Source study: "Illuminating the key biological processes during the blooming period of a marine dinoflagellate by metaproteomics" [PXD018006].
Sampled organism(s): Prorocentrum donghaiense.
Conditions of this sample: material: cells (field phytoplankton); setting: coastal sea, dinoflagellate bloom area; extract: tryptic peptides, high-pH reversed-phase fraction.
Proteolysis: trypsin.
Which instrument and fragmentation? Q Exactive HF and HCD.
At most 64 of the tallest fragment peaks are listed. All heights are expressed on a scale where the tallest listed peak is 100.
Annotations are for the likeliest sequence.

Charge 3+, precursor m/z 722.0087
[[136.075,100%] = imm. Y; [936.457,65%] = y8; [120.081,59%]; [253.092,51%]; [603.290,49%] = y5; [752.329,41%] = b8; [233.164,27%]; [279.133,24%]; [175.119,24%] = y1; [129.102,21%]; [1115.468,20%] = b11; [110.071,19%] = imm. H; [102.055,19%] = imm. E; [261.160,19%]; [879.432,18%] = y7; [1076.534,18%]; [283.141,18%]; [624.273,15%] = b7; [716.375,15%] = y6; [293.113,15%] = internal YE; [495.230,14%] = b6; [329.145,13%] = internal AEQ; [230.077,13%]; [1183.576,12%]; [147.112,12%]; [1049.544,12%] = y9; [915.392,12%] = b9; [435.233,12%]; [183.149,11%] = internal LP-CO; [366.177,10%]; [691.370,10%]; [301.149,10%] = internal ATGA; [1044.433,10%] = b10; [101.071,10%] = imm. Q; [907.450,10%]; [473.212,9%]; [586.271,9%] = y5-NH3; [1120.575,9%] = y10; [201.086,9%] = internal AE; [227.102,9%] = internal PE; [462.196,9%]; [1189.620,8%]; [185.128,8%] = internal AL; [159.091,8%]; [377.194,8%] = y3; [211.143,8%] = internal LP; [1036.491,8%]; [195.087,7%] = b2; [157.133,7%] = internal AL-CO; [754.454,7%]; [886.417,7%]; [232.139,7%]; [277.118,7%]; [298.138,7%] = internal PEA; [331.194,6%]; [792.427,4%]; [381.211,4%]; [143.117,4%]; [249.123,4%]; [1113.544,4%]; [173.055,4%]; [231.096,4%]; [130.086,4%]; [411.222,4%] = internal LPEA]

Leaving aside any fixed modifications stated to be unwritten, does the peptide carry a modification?
Negative.

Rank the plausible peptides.
HGATGAEQYEALGYLPEAMR
Est. probability: 99%
Other possibilities: none found

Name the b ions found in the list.
b2, b6, b7, b8, b9, b10 and b11.

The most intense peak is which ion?
m/z 136.075 is due to imm. Y, that is, the immonium ion of tyrosine.

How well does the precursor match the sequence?
The mass error is -0.6 ppm, as the calculated m/z is 722.0091.